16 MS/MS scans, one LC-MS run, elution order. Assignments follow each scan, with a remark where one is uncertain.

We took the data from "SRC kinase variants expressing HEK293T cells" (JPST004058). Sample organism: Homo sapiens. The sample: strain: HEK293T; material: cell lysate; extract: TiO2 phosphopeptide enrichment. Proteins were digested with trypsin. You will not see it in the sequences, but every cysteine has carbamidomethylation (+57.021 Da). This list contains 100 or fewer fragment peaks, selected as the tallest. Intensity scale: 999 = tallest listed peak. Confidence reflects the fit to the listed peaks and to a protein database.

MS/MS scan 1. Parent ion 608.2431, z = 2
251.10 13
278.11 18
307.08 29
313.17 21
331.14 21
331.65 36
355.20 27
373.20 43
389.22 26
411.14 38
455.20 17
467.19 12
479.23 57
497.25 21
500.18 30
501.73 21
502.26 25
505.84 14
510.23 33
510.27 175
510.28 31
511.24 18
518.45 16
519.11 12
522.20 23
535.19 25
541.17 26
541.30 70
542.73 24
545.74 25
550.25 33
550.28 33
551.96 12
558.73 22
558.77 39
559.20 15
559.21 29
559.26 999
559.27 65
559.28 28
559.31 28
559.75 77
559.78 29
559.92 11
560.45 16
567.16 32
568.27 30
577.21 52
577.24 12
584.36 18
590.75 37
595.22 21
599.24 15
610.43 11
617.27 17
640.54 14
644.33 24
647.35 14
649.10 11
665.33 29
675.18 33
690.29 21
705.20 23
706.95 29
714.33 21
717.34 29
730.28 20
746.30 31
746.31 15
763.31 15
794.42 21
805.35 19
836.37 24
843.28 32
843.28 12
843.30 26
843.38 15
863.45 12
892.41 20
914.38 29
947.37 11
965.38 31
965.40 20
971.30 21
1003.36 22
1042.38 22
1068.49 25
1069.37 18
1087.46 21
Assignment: S[Phospho]RSPS[Phospho]PAPEK (confidence 0.50) or SRS[Phospho]PS[Phospho]PAPEK (confidence 0.40)
Taxon: Homo sapiens
Fragment annotation, assuming the first: 559.26 (precursor-H3PO4++) | 541.30 (y5) | 577.21 (b5-H3PO4) | 373.20 (y3) | 411.14 (b3) | 675.18 (b5) | 843.28 (b7) | 307.08 (b2-NH3) | 355.20 (y3-H2O) | 535.19 (b9++) | 313.17 (b3-H3PO4) | 690.29 (y6-H2O) | 805.35 (y7) | 1069.37 (b9) | 599.24 (precursor-H2O++)

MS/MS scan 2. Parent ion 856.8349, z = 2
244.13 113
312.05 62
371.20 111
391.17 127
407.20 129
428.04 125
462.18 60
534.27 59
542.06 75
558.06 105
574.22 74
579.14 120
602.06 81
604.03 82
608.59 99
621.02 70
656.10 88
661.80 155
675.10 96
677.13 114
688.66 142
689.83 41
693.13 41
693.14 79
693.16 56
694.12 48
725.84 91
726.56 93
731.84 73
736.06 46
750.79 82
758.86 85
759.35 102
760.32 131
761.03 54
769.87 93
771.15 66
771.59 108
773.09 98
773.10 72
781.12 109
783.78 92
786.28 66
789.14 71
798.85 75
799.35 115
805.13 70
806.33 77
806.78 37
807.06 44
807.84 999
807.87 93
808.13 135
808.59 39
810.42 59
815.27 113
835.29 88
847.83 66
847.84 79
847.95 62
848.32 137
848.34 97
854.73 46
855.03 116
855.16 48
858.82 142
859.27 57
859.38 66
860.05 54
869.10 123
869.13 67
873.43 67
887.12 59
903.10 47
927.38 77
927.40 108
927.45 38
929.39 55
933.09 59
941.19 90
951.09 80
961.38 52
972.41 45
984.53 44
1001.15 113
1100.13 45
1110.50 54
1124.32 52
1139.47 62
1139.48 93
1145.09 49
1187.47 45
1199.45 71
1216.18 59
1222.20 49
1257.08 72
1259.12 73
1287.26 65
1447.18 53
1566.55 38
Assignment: RSYS[Phospho]PDGKESPS[Phospho]DK (confidence 0.35) or RSY[Phospho]SPDGKESPS[Phospho]DK (confidence 0.20) or RS[Phospho]YSPDGKESPS[Phospho]DK (confidence 0.10) or RSYS[Phospho]PDGKES[Phospho]PSDK (confidence 0.10)
Fragment annotation, assuming the first: 807.84 (precursor-H3PO4++) | 848.32 (precursor-NH3++) | 244.13 (y2-H2O) | 783.78 (b13++) | 927.38 (y8) | 873.43 (b8-H3PO4) | 786.28 (b6) | 847.83 (precursor-H2O++) | 1139.47 (y10) | 1187.47 (b10) | 1566.55 (b13)

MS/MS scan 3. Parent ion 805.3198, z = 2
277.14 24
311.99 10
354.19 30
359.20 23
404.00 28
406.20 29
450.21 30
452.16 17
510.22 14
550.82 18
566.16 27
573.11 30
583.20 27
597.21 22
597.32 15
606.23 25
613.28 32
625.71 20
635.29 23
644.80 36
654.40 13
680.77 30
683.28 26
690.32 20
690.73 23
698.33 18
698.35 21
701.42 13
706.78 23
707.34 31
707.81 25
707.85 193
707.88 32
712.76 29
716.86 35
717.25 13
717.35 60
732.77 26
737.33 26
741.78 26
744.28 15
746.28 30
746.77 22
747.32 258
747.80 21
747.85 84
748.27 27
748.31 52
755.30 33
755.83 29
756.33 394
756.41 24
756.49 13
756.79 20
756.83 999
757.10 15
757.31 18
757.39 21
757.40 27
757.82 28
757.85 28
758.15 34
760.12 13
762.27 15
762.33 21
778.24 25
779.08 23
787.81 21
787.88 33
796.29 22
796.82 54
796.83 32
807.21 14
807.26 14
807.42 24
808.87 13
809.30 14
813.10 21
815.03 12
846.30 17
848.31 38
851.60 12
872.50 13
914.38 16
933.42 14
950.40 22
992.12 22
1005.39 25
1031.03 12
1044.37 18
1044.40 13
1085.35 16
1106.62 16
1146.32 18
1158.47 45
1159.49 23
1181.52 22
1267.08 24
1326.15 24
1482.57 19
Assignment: GRAS[Phospho]PGGVSTS[Phospho]SSDGK (confidence 0.30) or GRAS[Phospho]PGGVS[Phospho]TSSSDGK (confidence 0.25) or GRAS[Phospho]PGGVSTSS[Phospho]SDGK (confidence 0.15) or GRAS[Phospho]PGGVSTSSS[Phospho]DGK (confidence 0.15)
Taxon: Homo sapiens
Fragment annotation, assuming the first: 756.33 (precursor-H3PO4++) | 796.82 (precursor-NH3++) | 1158.47 (y12) | 848.31 (y8) | 354.19 (b4-H3PO4) | 406.20 (y4) | 683.28 (b15-H3PO4++) | 606.23 (b6) | 950.40 (b10) | 762.33 (b8) | 452.16 (b4) | 510.22 (b11-H3PO4++) | 1044.40 (y11-NH3)

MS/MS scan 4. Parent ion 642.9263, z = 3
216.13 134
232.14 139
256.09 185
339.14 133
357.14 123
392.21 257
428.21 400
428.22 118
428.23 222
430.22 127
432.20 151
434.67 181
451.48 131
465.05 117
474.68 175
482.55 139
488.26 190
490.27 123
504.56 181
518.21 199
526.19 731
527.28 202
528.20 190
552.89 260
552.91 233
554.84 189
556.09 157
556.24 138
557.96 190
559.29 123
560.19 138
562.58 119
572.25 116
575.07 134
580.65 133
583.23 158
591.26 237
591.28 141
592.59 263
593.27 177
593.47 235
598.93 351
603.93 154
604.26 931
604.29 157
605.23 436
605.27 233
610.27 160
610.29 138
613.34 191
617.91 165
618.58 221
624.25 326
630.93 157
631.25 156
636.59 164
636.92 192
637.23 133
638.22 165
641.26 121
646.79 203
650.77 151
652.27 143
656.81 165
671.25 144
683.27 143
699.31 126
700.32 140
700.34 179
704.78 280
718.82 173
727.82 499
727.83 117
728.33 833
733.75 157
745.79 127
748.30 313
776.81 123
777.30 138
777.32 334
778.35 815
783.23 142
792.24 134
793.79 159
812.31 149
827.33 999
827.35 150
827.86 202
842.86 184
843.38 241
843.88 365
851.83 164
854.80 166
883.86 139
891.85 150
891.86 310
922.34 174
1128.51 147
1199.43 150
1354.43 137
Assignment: GSETGSETHESDLAPS[Phospho]DK (confidence 0.90)
Mods: phosphorylation on S16; Taxon: Homo sapiens
Fragment annotation: 827.33 (y15++) | 778.35 (y15-H3PO4++) | 526.19 (y4) | 727.82 (y14-H3PO4++) | 428.21 (y4-H3PO4) | 748.30 (y13++) | 891.86 (y16++) | 704.78 (y12++) | 636.92 (precursor-H2O+++) | 256.09 (b3-H2O) | 842.86 (y16-H3PO4++) | 434.67 (b9-H2O++) | 631.25 (y11-H2O++) | 1199.43 (b12-H2O) | 591.28 (y11-H3PO4++) | 699.31 (y13-H3PO4++) | 357.14 (b4-H2O) | 776.81 (y14++)

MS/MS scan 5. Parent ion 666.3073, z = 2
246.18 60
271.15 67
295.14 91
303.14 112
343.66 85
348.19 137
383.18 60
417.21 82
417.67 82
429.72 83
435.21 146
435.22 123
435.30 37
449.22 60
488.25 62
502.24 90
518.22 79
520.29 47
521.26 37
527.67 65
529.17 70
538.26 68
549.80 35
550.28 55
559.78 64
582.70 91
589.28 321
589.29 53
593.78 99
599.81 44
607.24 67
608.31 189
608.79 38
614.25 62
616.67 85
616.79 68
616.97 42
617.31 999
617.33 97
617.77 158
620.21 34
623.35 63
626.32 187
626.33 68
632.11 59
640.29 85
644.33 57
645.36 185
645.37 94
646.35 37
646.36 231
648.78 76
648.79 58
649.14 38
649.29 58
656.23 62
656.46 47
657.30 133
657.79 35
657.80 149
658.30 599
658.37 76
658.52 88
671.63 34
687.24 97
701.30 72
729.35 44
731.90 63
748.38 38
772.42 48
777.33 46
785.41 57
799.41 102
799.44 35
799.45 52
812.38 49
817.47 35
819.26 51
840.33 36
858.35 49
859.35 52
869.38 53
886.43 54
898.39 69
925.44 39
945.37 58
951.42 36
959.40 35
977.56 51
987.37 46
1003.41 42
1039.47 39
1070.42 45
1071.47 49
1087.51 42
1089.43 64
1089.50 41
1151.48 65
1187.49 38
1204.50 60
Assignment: YREAS[Phospho]PLSSNK (confidence 0.95)
Mods: phosphorylation on S5; Taxon: Homo sapiens
Fragment annotation: 617.31 (precursor-H3PO4++) | 589.28 (b5-H3PO4) | 645.36 (y6) | 657.80 (precursor-H2O++ M+1) | 348.19 (y3) | 657.30 (precursor-H2O++) | 435.22 (y4) | 303.14 (b2-NH3) | 799.41 (b7-H3PO4) | 687.24 (b5) | 295.14 (b5-H3PO4++) | 502.24 (b4-H2O) | 343.66 (b6-H3PO4++) | 417.21 (y4-H2O) | 449.22 (b3) | 785.41 (y8-H3PO4) | 886.43 (b8-H3PO4) | 1071.47 (b9) | 1087.51 (b10-H3PO4) | 657.79 (precursor-NH3++)

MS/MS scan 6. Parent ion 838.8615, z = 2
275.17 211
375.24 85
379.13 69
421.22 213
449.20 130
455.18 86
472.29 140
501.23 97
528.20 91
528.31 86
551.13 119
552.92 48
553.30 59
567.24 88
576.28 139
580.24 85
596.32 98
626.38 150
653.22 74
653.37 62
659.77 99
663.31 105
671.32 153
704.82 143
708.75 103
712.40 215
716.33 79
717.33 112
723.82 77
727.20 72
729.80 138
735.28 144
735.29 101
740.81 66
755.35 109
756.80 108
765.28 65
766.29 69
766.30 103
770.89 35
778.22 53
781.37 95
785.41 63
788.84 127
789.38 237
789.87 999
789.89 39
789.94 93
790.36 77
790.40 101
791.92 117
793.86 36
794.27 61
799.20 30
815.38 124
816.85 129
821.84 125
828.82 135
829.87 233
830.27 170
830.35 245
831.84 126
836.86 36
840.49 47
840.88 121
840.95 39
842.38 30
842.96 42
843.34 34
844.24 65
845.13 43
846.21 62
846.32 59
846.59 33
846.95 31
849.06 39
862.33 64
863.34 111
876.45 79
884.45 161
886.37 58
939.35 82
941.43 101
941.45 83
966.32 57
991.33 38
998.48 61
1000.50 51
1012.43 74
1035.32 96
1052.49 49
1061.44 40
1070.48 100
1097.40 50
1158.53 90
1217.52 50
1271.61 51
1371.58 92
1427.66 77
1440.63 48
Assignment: T[Phospho]HSLCNGDSPGPVQK (confidence 0.80) or THS[Phospho]LCNGDSPGPVQK (confidence 0.15)
Taxon: Homo sapiens
Fragment annotation, assuming the first: 789.87 (precursor-H3PO4++) | 830.35 (precursor-NH3++) | 829.87 (precursor-H2O++) | 712.40 (y7) | 421.22 (b4-H3PO4) | 275.17 (y2) | 884.45 (y9) | 671.32 (y13-NH3++) | 756.80 (b14-H2O++) | 1035.32 (b9-NH3) | 1158.53 (y11) | 528.31 (y5) | 998.48 (y10) | 1271.61 (y12)

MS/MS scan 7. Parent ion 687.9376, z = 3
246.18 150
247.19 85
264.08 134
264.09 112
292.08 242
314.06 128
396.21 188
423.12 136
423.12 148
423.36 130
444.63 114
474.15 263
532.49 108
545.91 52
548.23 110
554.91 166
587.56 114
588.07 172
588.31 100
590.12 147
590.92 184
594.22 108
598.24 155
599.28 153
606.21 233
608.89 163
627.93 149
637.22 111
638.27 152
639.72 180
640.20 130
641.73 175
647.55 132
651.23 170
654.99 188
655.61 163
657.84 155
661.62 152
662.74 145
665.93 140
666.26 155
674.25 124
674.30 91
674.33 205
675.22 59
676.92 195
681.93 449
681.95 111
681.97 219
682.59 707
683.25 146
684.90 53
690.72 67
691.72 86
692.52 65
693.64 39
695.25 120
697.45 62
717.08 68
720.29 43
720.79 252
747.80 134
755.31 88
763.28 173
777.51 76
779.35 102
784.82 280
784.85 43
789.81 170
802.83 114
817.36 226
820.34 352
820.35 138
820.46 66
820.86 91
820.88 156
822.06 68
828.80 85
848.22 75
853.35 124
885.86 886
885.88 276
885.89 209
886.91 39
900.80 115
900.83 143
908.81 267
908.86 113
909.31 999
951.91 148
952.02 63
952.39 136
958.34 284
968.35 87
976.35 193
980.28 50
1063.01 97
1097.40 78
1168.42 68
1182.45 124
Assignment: FANSCDSVY[Phospho]SACTDGTVK (confidence 0.25) or FANSCDSVYS[Phospho]ACTDGTVK (confidence 0.20) or FANSCDSVYSACT[Phospho]DGTVK (confidence 0.10)
Fragment annotation, assuming the first: 681.93 (precursor-H2O+++) | 246.18 (y2) | 695.25 (b6)

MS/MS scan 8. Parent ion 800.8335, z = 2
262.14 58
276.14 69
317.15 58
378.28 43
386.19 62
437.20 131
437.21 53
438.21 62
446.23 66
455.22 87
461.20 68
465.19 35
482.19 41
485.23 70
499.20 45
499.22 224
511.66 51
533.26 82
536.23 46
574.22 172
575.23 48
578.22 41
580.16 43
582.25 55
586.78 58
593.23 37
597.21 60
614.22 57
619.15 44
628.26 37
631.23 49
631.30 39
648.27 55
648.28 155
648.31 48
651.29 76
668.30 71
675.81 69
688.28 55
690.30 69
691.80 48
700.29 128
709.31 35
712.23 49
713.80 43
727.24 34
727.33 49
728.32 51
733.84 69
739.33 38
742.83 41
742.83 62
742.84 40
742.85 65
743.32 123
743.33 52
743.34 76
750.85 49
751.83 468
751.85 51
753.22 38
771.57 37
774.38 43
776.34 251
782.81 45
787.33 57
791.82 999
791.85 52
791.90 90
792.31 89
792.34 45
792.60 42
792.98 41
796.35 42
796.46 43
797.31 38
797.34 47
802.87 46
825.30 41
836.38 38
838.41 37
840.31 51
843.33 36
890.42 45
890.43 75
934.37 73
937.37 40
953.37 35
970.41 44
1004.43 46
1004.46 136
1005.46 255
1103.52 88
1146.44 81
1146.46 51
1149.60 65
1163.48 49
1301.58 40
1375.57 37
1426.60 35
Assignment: SNES[Phospho]VDIQDQEEK (confidence 0.90)
Mods: phosphorylation on S4; Taxon: Homo sapiens
Fragment annotation: 791.82 (precursor-H2O++) | 751.83 (precursor-H3PO4++) | 776.34 (y6) | 499.22 (b5-H3PO4) | 648.28 (y5) | 1004.46 (y8) | 700.29 (y11++) | 792.31 (precursor-NH3++) | 1103.52 (y9) | 533.26 (y4) | 485.23 (IQDQ internal) | 586.78 (y10-H3PO4++) | 712.23 (b6) | 727.33 (b7-H3PO4) | 970.41 (b9-H3PO4) | 580.16 (b5-NH3) | 825.30 (b7) | 1301.58 (y11-H3PO4) | 797.31 (a7) | 953.37 (b8)

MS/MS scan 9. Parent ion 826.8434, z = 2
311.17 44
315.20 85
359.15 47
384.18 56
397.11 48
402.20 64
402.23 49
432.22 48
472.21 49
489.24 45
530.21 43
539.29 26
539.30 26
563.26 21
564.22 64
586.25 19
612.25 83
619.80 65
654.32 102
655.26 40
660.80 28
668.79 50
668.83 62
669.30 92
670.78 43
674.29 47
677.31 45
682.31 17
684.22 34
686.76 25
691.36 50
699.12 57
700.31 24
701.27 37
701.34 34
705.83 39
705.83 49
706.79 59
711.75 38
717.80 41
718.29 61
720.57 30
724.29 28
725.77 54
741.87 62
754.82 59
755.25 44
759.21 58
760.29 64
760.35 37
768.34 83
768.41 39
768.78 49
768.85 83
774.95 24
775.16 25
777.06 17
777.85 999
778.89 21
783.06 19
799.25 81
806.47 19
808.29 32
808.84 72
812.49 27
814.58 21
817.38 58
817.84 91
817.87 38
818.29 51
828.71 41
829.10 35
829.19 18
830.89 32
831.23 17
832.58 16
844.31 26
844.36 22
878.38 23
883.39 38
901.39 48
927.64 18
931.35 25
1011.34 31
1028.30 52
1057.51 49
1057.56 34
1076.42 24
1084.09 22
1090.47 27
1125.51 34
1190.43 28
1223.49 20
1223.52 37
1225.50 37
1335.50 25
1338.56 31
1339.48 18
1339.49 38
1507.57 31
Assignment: GSGDIS[Phospho]SDSIDHSPAK (confidence 0.50) or GSGDISS[Phospho]DSIDHSPAK (confidence 0.45)
Taxon: Homo sapiens
Fragment annotation, assuming the first: 777.85 (precursor-H3PO4++) | 654.32 (y6) | 817.84 (precursor-H2O++) | 315.20 (y3) | 612.25 (y11++) | 799.25 (b8) | 619.80 (y12-H3PO4++) | 754.82 (y14++) | 668.79 (y12++) | 402.23 (y4) | 901.39 (b10-H3PO4) | 677.31 (y13-H3PO4++) | 717.80 (y13-NH3++) | 705.83 (y14-H3PO4++) | 701.27 (b8-H3PO4) | 684.22 (b7) | 1125.51 (y11-H3PO4) | 539.29 (y5) | 563.26 (y11-H3PO4++) | 1223.49 (y11) | 586.25 (b7-H3PO4)

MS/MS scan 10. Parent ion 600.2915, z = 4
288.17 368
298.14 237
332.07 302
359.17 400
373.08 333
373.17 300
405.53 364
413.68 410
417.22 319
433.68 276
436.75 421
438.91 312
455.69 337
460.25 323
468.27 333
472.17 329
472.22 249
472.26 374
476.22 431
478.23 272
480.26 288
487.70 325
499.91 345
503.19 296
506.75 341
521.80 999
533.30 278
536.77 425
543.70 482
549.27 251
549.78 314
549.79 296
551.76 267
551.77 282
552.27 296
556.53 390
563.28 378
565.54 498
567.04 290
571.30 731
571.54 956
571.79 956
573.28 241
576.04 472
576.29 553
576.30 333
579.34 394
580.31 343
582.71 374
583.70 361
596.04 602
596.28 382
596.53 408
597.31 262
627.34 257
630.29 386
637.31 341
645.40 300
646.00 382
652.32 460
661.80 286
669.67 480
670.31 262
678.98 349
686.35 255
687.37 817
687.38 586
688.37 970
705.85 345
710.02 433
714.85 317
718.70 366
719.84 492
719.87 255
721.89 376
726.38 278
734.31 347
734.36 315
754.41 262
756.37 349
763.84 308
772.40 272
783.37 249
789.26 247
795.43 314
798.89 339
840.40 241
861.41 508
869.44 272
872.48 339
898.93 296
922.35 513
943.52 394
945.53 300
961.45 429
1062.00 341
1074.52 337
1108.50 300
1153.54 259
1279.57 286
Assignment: KES[Phospho]KEEETSIDVAGKPNEVTK (confidence 0.40) or KESKEEETS[Phospho]IDVAGKPNEVTK (confidence 0.35) or KESKEEET[Phospho]SIDVAGKPNEVTK (confidence 0.15)
Taxon: Homo sapiens
Fragment annotation, assuming the first: 521.80 (y10++) | 687.37 (y6) | 596.04 (precursor-NH3++++) | 922.35 (b7-H2O) | 436.75 (y8++) | 943.52 (y9) | 472.26 (y9++) | 1062.00 (y19-H2O++) | 872.48 (y8) | 714.85 (b13-H3PO4++) | 763.84 (b13++) | 627.34 (y12-NH3++) | 472.22 (b8-H3PO4++) | 573.28 (y5-NH3)

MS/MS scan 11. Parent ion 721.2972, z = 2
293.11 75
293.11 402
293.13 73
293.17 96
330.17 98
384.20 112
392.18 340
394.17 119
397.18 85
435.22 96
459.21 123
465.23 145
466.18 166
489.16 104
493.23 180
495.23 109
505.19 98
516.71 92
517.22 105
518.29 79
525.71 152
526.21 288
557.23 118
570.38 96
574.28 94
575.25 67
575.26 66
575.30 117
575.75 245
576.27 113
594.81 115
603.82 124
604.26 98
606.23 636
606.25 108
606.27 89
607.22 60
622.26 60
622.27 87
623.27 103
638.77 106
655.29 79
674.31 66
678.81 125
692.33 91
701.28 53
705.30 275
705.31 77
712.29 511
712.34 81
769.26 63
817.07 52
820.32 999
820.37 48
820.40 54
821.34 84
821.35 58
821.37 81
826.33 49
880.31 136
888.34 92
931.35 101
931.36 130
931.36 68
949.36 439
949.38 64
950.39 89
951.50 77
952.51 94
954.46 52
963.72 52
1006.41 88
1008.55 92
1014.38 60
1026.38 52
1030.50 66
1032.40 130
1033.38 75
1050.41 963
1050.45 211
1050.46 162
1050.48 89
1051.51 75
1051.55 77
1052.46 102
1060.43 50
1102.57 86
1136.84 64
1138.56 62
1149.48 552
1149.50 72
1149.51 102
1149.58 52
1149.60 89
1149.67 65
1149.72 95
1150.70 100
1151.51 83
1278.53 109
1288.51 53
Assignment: YEVTEDVY[Phospho]TSR (confidence 0.99)
Mods: phosphorylation on Y8; Taxon: Homo sapiens
Fragment annotation: 820.32 (y6) | 1050.41 (y8) | 606.23 (y4) | 1149.48 (y9) | 712.29 (precursor-H2O++) | 949.36 (y7) | 293.11 (b2) | 392.18 (b3) | 705.30 (y5) | 493.23 (b4) | 466.18 (y7-H2O++) | 525.71 (y8++) | 931.36 (y7-H2O) | 1032.40 (y8-H2O) | 459.21 (EVTE internal) | 1278.53 (y10) | 330.17 (EVT internal) | 604.26 (b5-H2O) | 516.71 (y8-H2O++) | 622.27 (b5) | 1033.38 (y8-NH3) | 575.25 (y9++)

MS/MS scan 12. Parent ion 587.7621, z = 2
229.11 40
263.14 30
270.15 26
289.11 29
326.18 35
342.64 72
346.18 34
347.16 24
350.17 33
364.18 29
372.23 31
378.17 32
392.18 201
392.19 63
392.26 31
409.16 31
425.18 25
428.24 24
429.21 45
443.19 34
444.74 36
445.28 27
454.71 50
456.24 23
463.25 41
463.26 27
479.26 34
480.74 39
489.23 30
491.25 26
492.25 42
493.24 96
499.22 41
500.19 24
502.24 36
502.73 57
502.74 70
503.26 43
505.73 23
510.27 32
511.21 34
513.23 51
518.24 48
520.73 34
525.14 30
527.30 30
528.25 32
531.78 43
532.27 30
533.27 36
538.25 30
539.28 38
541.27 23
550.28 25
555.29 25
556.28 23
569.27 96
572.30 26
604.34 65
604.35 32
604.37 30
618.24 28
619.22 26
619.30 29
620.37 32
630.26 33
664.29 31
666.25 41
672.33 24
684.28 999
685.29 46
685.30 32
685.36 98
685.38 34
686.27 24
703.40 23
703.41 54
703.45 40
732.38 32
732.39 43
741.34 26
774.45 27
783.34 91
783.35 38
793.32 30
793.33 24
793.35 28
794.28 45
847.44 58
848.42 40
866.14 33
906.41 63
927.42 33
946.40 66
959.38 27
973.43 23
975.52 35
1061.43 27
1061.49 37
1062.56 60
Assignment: LDYVPSSAS[Phospho]R (confidence 0.55) or LDYVPSS[Phospho]ASR (confidence 0.40)
Taxon: Homo sapiens
Fragment annotation, assuming the first: 684.28 (y6) | 392.18 (b3) | 685.36 (y7-H3PO4) | 783.34 (y7) | 342.64 (y6++) | 946.40 (y8) | 463.25 (a4) | 666.25 (y6-H2O) | 229.11 (b2) | 848.42 (y8-H3PO4) | 378.17 (DYV internal) | 489.23 (y5-H3PO4) | 364.18 (a3) | 1061.43 (y9) | 491.25 (b4) | 500.19 (y4)

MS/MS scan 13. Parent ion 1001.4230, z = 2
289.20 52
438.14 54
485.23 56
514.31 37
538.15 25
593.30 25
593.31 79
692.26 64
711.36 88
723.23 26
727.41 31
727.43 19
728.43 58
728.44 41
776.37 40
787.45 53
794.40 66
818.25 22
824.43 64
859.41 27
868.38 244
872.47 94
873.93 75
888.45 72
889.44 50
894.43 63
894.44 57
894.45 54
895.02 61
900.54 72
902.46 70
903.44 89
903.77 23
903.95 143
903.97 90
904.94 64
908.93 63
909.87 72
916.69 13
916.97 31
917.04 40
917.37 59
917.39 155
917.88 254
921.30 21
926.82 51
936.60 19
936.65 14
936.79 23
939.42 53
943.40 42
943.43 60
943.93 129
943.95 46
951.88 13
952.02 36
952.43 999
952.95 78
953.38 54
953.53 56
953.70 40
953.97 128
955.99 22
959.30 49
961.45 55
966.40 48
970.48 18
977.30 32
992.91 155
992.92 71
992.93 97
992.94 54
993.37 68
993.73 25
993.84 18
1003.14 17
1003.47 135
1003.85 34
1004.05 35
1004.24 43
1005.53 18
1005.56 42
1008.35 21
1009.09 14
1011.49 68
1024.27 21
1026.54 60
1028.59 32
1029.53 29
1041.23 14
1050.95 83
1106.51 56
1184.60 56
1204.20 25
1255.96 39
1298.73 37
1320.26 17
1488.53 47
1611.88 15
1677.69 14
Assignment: APS[Phospho]DSS[Phospho]LGTPSDGRPELR (confidence 0.40) or APS[Phospho]DSSLGTPS[Phospho]DGRPELR (confidence 0.15) or APS[Phospho]DS[Phospho]SLGTPSDGRPELR (confidence 0.15) or APS[Phospho]DSSLGT[Phospho]PSDGRPELR (confidence 0.10)
Fragment annotation, assuming the first: 952.43 (precursor-H3PO4++) | 868.38 (y16-H3PO4++) | 992.91 (precursor-NH3++) | 824.43 (y7-H2O) | 1026.54 (y9) | 917.37 (y16++) | 1184.60 (y11) | 1488.53 (b14) | 776.37 (y14++) | 514.31 (y4) | 727.41 (y6) | 538.15 (b5) | 818.25 (b7)

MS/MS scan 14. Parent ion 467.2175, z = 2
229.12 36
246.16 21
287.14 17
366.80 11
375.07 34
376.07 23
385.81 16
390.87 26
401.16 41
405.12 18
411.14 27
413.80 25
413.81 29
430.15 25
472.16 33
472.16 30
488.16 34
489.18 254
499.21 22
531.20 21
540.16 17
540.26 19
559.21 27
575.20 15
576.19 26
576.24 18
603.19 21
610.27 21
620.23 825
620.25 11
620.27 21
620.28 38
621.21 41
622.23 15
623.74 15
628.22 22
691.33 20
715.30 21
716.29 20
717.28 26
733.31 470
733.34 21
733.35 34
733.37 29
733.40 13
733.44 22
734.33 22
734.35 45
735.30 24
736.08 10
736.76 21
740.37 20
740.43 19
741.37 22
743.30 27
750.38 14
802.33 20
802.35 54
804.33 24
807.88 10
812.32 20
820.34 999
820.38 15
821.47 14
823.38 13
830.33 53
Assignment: LSLMY[Phospho]AR (confidence 0.99)
Mods: phosphorylation on Y5; Taxon: Homo sapiens
Fragment annotation: 820.34 (y6) | 620.23 (y4) | 733.31 (y5) | 489.18 (y3) | 488.16 (LMY[Phospho] internal) | 472.16 (y3-NH3) | 246.16 (y2) | 603.19 (y4-NH3) | 716.29 (y5-NH3) | 802.33 (y6-H2O)

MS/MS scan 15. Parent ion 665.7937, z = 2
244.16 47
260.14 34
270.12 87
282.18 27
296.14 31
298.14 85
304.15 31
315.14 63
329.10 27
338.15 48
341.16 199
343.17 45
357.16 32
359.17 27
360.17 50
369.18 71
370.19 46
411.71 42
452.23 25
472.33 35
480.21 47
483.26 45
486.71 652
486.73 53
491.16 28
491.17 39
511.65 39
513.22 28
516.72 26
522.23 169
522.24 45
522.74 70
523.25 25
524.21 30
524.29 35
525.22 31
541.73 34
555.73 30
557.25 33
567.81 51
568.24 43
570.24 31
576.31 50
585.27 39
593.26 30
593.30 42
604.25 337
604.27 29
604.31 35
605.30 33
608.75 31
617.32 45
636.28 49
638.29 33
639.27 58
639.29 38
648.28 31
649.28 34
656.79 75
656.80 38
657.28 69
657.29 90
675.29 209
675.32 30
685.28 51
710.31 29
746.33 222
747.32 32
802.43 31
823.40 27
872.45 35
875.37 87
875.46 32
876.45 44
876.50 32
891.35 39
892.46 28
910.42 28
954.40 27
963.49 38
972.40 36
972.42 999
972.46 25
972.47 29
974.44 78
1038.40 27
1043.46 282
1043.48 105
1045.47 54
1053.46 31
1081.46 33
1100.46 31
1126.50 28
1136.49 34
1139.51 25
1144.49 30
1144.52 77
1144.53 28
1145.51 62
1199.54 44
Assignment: SRDYTSESEEK (confidence 0.60)
Fragment annotation: 972.42 (y8) | 486.71 (y8++) | 604.25 (y5-NH3) | 341.16 (b3-H2O) | 522.23 (b4) | 657.29 (precursor-H2O++ M+1) | 656.79 (precursor-H2O++) | 657.28 (precursor-NH3++) | 710.31 (b6) | 359.17 (b3) | 954.40 (y8-H2O) | 1038.40 (b9-NH3)

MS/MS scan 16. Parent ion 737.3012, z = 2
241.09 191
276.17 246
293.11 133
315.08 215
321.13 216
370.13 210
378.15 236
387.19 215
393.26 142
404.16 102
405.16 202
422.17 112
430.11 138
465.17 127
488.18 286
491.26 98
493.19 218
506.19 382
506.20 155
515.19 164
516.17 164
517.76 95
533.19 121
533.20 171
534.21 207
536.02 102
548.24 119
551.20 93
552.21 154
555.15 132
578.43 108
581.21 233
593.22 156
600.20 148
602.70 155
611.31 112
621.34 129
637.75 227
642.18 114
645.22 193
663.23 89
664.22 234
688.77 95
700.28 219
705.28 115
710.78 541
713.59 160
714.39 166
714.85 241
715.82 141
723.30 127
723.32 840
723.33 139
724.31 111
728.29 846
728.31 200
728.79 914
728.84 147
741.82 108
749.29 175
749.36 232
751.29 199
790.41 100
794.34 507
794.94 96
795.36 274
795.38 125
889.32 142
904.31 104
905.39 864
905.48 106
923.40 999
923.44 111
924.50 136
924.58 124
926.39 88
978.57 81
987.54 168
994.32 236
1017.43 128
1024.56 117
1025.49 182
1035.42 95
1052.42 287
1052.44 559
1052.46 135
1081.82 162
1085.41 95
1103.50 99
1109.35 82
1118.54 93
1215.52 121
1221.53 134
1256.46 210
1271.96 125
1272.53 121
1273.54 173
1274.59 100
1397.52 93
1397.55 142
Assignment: SNGYEEAY[Phospho]SVFK (confidence 0.99)
Mods: phosphorylation on Y8; Taxon: Homo sapiens
Fragment annotation: 923.40 (y7) | 728.79 (precursor-NH3++) | 905.39 (y7-H2O) | 728.29 (precursor-H2O++) | 723.32 (y5) | 1052.44 (y8) | 794.34 (y6) | 276.17 (y2-H2O) | 994.32 (b8) | 751.29 (b7) | 241.09 (b3-H2O) | 1273.54 (y10 M+1) | 533.20 (b5-H2O) | 723.30 (a7) | 1215.52 (y9) | 1272.53 (y10) | 422.17 (b4) | 404.16 (b4-H2O) | 1035.42 (y8-NH3) | 551.20 (b5) | 663.23 (b6-NH3)